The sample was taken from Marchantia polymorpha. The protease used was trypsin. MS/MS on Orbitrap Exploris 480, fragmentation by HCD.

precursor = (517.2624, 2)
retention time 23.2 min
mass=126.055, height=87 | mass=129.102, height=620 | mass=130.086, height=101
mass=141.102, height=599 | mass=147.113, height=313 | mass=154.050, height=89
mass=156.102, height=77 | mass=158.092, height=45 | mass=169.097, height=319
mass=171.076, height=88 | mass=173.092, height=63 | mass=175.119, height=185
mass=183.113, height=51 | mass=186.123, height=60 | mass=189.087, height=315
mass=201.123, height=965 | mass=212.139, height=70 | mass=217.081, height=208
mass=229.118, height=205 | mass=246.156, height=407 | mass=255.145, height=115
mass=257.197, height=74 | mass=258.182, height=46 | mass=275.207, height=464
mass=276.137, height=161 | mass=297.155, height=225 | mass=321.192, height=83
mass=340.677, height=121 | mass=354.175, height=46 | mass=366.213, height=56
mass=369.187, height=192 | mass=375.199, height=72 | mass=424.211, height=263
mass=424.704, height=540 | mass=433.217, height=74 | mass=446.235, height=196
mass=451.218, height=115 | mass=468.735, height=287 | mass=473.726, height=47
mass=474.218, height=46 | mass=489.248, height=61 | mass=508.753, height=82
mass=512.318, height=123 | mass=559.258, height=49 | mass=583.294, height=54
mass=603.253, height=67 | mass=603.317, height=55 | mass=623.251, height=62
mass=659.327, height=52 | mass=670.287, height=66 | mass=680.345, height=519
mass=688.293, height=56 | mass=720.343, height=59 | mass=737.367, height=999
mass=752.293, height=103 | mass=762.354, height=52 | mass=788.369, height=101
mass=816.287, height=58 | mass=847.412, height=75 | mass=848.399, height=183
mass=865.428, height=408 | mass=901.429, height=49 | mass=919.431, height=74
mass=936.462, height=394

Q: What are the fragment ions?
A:
y(7)+: 737.367
a(2)+: 141.102
y(8)-NH3++: 424.704
y(6)+: 680.345
y(8)+: 865.428
y(2)+: 246.156
y(9)+: 936.462
b(2)+: 169.097
y(9)++: 468.735
y(8)-H2O++: 424.211
b(3)+: 297.155
y(4)+: 446.235
y(7)++: 369.187
y(1)+: 175.119
y(8)-NH3+: 848.399
y(6)++: 340.677
b(8)+: 788.369
parent-NH3++: 508.753
y(8)-H2O+: 847.412
y(9)-NH3+: 919.431
y(8)++: 433.217
y(3)+: 375.199
y(7)-NH3+: 720.343
y(5)+: 583.294
b(7)+: 659.327
b(4)+: 354.175
y(1)-NH3+: 158.092

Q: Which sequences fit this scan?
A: PAQGPHAEAR
Assignment confidence: 99%